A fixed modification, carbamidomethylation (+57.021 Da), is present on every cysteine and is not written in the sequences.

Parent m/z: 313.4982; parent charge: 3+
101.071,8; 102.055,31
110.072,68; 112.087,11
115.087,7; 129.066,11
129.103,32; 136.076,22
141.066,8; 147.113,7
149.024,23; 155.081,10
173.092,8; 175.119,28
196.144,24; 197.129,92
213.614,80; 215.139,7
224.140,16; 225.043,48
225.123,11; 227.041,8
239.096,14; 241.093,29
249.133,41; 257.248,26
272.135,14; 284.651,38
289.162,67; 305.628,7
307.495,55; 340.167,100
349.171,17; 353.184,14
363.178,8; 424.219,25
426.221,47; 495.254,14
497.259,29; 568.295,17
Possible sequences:
1. QLEAAHNR [confident]
Modified residues: none
Bonds covered: 6 of 7
Protein match: Uncharacterized protein (AXG93_903s1110, A0A176VZB9)
Protein positions: 998-1005
Organism: Marchantia polymorpha
Measured neutral mass: 937.473 Da
Residues whose order the peaks leave open: Q1-L2
Annotation:
101.071,8 [a1]; 102.055,31 [immonium E]
110.072,68 [immonium H]; 112.087,11 [immonium R-NH3]
115.087,7 [?]; 129.066,11 [?]
129.103,32 [?]; 136.076,22 [?]
141.066,8 [?]; 147.113,7 [?]
149.024,23 [?]; 155.081,10 [?]
173.092,8 [?]; 175.119,28 [y1]
196.144,24 [?]; 197.129,92 [?]
213.614,80 [y3^2]; 215.139,7 [?]
224.140,16 [b2-H2O]; 225.043,48 [?]
225.123,11 [b2-NH3]; 227.041,8 [?]
239.096,14 [?]; 241.093,29 [?]
249.133,41 [y4^2]; 257.248,26 [?]
272.135,14 [y2-NH3]; 284.651,38 [y5^2]
289.162,67 [y2]; 305.628,7 [?]
307.495,55 [p-H2O^3]; 340.167,100 [y6-H2O^2]
349.171,17 [y6^2]; 353.184,14 [b3-H2O]
363.178,8 [?]; 424.219,25 [b4-H2O]
426.221,47 [y3]; 495.254,14 [b5-H2O]
497.259,29 [y4]; 568.295,17 [y5]

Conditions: The sample was taken from Marchantia polymorpha. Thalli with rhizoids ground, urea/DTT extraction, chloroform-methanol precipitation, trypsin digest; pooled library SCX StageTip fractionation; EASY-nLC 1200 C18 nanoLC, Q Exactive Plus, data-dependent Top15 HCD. Experimental condition: run type: fraction series; material: thallus with rhizoids; pooled conditions: Tak-1, Tak-2, Mpfer-1, Mpmri-1; extract: strong cation exchange fractionation; fraction: SCX fraction 8. Digested with trypsin. Instrument and fragmentation method: Q Exactive Plus, HCD.